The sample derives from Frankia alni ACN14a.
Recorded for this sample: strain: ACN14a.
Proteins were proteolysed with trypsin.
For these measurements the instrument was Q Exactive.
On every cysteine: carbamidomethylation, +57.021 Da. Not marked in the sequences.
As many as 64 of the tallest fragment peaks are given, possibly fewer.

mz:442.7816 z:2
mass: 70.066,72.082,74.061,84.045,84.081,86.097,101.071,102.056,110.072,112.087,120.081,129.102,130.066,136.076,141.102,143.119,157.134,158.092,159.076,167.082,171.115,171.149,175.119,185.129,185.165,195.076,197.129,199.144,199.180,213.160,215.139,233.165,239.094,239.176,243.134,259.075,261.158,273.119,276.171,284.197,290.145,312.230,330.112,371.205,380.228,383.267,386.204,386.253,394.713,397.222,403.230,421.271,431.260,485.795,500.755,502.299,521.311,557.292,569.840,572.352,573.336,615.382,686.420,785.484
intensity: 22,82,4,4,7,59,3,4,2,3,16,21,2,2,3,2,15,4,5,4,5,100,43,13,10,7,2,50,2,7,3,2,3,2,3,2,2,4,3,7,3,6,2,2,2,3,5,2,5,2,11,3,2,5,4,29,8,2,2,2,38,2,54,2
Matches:
#1 VVLAVLDR 0.99
Elemental formula: C40H73N11O11
Calculated mass: 883.5491 Da
Precursor error: -0.5 ppm
Matched intensity: 76%
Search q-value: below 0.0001
Precursor neutral mass: 883.549 Da
Peak identities:
| m/z | ion |
|---|---|
| 72.082 | imm(V) |
| 86.097 | imm(L/I) |
| 112.087 | imm(R-NH3) |
| 143.119 | int. AV-CO |
| 157.134 | int. LA-CO |
| 158.092 | y1-NH3 |
| 171.115 | int. AV |
| 171.149 | a2 |
| 175.119 | y1 |
| 185.129 | int. LA |
| 185.165 | int. VL-CO |
| 199.144 | b2 |
| 213.160 | int. VL |
| 273.119 | y2-NH3 |
| 284.197 | int. VLA |
| 290.145 | y2 |
| 312.230 | b3 |
| 383.267 | b4 |
| 386.204 | y3-NH3 |
| 403.230 | y3 |
| 502.299 | y4 |
| 573.336 | y5 |
| 686.420 | y6 |
| 785.484 | y7 |